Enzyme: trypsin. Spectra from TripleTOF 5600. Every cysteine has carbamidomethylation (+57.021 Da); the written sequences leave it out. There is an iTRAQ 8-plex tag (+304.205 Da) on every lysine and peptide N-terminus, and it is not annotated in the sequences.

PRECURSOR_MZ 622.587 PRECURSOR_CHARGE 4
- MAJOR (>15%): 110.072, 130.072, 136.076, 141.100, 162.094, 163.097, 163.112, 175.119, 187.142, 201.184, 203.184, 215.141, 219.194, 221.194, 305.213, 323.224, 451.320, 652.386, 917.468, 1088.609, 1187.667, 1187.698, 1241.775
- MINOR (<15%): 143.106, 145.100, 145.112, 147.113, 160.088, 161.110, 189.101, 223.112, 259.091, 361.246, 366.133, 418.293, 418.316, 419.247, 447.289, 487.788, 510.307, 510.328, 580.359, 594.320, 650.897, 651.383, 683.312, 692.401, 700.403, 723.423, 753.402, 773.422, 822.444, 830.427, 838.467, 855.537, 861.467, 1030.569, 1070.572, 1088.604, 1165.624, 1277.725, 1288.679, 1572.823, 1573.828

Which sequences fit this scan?
* RNGQTLNVLVSYDANSK, high

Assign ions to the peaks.
451.320 is y1 +K, 652.386 is y3 +NS, 723.423 is y4 +A, 838.467 is y5 +D, 594.320 is y8 2+ +VSY, 700.403 is y10 2+ +VL, 861.467 is b5, 487.788 is b6 2+ +L, 1088.609 is b7 +N, 1187.667 is b8 +V, 650.897 is b9 2+ +L, 136.076 is imm Y, 305.213 is whole tag

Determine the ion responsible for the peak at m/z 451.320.
At m/z 451.320: y1, corresponding to the last residue (K), charge 1+.

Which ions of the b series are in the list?
b5, b6, b7, b8 and b9.

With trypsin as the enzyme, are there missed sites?
1, on the C-terminal side of R1.

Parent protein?
Alpha-methyl-mannoside-specific lectin (Q70DJ5), residues 193 to 209 (not unique: other genes encoding it, 4).